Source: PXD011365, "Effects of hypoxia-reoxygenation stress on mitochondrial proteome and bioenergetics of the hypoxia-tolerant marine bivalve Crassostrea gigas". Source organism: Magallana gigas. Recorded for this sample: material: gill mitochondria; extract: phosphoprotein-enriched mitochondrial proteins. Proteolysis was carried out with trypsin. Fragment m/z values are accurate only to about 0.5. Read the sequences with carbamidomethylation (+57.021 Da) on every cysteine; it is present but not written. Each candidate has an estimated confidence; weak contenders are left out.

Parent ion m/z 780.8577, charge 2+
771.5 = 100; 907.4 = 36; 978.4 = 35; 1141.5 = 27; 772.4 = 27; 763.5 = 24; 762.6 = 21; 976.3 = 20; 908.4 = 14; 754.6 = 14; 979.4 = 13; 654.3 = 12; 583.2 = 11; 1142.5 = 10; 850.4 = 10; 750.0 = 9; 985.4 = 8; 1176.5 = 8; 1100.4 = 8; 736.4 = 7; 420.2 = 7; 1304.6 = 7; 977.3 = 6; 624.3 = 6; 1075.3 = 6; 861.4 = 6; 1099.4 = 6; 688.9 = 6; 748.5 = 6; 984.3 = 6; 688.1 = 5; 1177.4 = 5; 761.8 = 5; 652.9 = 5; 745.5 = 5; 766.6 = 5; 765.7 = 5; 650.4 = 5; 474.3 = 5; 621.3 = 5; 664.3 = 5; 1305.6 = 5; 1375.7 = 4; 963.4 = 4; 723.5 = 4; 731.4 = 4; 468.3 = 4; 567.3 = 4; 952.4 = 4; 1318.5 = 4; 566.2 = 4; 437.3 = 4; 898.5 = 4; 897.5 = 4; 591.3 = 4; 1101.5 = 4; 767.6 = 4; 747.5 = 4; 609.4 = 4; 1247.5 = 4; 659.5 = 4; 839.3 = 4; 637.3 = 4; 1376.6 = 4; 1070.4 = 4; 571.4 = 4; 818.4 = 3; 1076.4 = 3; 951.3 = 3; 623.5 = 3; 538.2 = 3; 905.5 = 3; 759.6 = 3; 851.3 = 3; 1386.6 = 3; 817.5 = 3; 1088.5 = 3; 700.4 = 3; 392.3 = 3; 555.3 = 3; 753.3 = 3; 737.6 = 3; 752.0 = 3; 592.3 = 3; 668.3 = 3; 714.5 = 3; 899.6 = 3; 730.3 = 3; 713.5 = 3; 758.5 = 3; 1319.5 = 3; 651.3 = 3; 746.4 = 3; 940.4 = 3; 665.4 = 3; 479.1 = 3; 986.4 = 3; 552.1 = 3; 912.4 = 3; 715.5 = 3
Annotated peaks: prec-H2O++ 771.5 | y(8) 907.4 | y(9) 978.4 | y(10) 1141.5 | y(8) isotope 908.4 | y(9) isotope 979.4 | b(6) 654.3 | b(5) 583.2 | y(10) isotope 1142.5 | y(7) 850.4 | y(6) 736.4 | b(4) 420.2 | y(11) 1304.6 | y(4) 474.3 | y(5) 621.3 | y(11) isotope 1305.6 | y(12) 1375.7 | b(5)-NH3 566.2 | b(6)-NH3 637.3 | y(12) isotope 1376.6 | b(10)-NH3 1070.4 | y(7) isotope 851.3 | b(13) 1386.6 | b(9) 940.4 | a(9) 912.4
Candidate peptides:
  GQAYYAGNDFDLAR - firm
PTMs: none
Mass error: +0.2 ppm
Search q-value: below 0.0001
Observed mass: 1559.701 Da
Order not shown by the fragments: G1-Q2, D11-A13